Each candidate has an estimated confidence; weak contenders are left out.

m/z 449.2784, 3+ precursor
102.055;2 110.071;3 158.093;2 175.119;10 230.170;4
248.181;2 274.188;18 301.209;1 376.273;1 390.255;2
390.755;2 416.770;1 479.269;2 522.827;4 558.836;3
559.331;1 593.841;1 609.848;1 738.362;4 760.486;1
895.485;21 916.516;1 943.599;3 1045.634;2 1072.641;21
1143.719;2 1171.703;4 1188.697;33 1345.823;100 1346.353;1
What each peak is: 102.055 = immonium E; 158.093 = y1-NH3+; 175.119 = y1+; 230.170 = whole tag; 274.188 = y2+; 301.209 = b1+; 760.486 = y4+; 943.599 = b5+; 1072.641 = b6+; 1143.719 = a7+; 1171.703 = b7+; 1345.823 = precursor+
Call: (tmt)-AVGEK(tmt)EVR (99%)
PTMs: a TMT 6/10/11-plex tag on the N-terminus and a TMT 6/10/11-plex tag on K5; Calculated monoisotopic mass: 1344.8131 Da; Share of listed intensity explained: 67%; Taxon: Mus musculus; Observed mass: 1344.813 Da

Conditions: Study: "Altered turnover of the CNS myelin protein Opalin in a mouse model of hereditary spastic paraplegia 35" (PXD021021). Sample organism: Mus musculus. Sample conditions: material: brain myelin; mixed conditions: wild type and FA2H knockout at 6, 13 and 17 months. The enzyme used for digestion was trypsin. Which instrument? LTQ Orbitrap Velos. The peak lists were processed by MaxQuant, which moves fragments of known charge to their 1+ m/z.